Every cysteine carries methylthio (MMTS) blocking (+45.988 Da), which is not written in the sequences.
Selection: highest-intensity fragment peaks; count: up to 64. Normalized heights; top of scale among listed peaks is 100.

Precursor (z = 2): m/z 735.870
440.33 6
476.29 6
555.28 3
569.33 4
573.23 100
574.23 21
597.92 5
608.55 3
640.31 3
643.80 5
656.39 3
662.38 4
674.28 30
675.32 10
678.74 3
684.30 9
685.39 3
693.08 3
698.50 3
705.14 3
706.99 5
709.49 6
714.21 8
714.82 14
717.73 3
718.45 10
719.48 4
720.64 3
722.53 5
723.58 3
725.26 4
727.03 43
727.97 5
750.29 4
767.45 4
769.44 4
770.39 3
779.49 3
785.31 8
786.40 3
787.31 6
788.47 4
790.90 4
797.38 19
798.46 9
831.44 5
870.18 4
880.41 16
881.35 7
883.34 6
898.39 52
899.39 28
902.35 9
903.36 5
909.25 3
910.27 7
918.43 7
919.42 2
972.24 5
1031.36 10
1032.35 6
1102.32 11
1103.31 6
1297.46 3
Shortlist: {"ALAIAEDLTPN(deam)GER": "probable, 90%"}
Modifications: deamidation on N11
Formula: C62H103N17O24
Theoretical neutral mass: 1469.7362 Da
Cleavages seen: 7 of 13
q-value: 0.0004
Protein match: Pyruvate carboxylase (BEMITA_LOCUS11534, A0A7S5HG27)
Protein positions: 1074-1087
Taxon: Bemisia tabaci
Observed mass: 1469.725 Da
Peak assignments: 476.29 = y4, 573.23 = y5, 674.28 = y6, 787.31 = y7, 902.35 = y8, 1031.36 = y9, 1102.32 = y10, 440.33 = b5, 569.33 = b6, 684.30 = b7, 797.38 = b8, 898.39 = b9, 555.28 = y5-H2O, 880.41 = b9-H2O, 727.03 = precursor-H2O 2+, 574.23 = y5 M+1, 675.32 = y6 M+1, 685.39 = b7 M+1, 798.46 = b8 M+1, 881.35 = b9-H2O M+1, 899.39 = b9 M+1, 903.36 = y8 M+1, 1032.35 = y9 M+1, 1103.31 = y10 M+1

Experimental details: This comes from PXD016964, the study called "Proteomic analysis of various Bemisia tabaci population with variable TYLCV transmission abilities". Sample origin: Bemisia tabaci. Conditions of this sample: material: whole adult insects; medium: cotton seedlings. Cleaved with trypsin. Source instrument: LTQ Orbitrap Velos. The fragment scans are low resolution (about ±0.5 m/z).